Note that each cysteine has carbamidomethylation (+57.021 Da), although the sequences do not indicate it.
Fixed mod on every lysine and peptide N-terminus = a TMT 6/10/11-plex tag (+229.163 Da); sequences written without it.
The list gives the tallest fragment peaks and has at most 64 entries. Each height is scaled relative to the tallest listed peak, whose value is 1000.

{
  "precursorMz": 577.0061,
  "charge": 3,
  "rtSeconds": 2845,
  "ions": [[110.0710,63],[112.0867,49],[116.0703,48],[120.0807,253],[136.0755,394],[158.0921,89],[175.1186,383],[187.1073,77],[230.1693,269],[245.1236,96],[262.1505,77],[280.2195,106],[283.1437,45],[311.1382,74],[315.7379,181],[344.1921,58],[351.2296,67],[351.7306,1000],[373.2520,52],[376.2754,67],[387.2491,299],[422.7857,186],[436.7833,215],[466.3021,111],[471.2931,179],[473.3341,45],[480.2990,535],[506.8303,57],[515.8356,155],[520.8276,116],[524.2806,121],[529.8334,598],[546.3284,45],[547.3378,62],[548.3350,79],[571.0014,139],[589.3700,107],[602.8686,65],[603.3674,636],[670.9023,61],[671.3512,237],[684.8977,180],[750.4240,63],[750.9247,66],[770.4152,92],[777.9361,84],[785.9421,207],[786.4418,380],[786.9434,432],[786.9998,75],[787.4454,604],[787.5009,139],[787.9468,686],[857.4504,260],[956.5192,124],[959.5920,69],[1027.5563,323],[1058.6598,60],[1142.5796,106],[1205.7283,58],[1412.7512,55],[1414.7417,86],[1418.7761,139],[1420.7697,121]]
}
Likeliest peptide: KDAVSVFYVSR [99%]
Modified residues: only the fixed ones | Molecular formula: C74[13C]8H131N17[15N]2O21 | Monoisotopic mass: 1727.9976 Da | Backbone bonds with an ion: 10 of 10 | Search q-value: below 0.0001 | Protein match: Long-chain fatty acid transport protein 2 (Slc27a2, O35488) | Neutral mass: 1727.996 Da | Residues the ladder does not order: none
Fragment assignments:
mz,ion
112.0867,imm R-NH3
120.0807,imm F
136.0755,imm Y
158.0921,y1-NH3
175.1186,y1
187.1073,int(VS)
230.1693,cleaved tag
245.1236,y2-NH3
262.1505,y2
283.1437,int(FY-CO)
311.1382,int(FY)
344.1921,y3-NH3
351.7306,b2²⁺
387.2491,b3²⁺
436.7833,b4²⁺
471.2931,b5-H2O²⁺
480.2990,b5²⁺
520.8276,b6-H2O²⁺
524.2806,y4
529.8334,b6²⁺
571.0014,precursor-H2O³⁺
603.3674,b7²⁺
671.3512,y5
684.8977,b8²⁺
770.4152,y6
857.4504,y7
956.5192,y8
959.5920,b5
1027.5563,y9
1058.6598,b6
1142.5796,y10
1205.7283,b7

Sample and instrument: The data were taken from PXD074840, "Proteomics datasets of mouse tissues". The sample analysed here came from Mus musculus. Sample details: strain: C57BL/6N; sex: male and female mixed in TMT set. The protein sample was treated with trypsin for digestion. Instrument and fragmentation method: Orbitrap Exploris 240, HCD.